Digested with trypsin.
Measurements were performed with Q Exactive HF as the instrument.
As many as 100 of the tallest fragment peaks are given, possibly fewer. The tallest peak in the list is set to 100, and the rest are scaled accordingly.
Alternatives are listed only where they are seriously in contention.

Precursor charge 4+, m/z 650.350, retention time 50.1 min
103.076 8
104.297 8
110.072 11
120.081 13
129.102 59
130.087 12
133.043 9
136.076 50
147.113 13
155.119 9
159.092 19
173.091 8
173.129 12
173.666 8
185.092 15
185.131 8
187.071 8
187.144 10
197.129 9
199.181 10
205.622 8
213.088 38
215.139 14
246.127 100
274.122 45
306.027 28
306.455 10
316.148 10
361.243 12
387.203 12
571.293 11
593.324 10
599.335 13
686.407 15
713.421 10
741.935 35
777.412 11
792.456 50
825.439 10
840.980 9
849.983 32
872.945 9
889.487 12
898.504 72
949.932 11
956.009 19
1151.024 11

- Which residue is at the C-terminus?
  K = lysine.

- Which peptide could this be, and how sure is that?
  C[Carbamidomethyl]ILTTVDPDTGVIDRKQPLDTLK - confident

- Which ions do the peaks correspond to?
  y1 +K = 147.113; y3 +TL = 361.243; y6 +PLD = 686.407; y12^2 = 713.421; y13^2 +G = 741.935; y14^2 +T = 792.456; y15^2 +D = 849.983; y16^2 +P = 898.504; y16^3 = 599.335; y17^2 +D = 956.009; b2 +C[Carbamidomethyl]I = 274.122; b3 +L = 387.203; y1-H2O = 129.102; y1-NH3 = 130.087; y15-H2O^2 = 840.980; y16-H2O^2 = 889.487; b5-H2O = 571.293; a1 = 133.043; a2 = 246.127; int DP-CO = 185.092; int LT-CO = 187.144; int LT-H2O = 197.129; int DP = 213.088; int LT = 215.139; int TVD = 316.148

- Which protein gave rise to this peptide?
  Mitochondrial amidoxime reducing component 2 (MTARC2, Q969Z3), residues 272 to 294.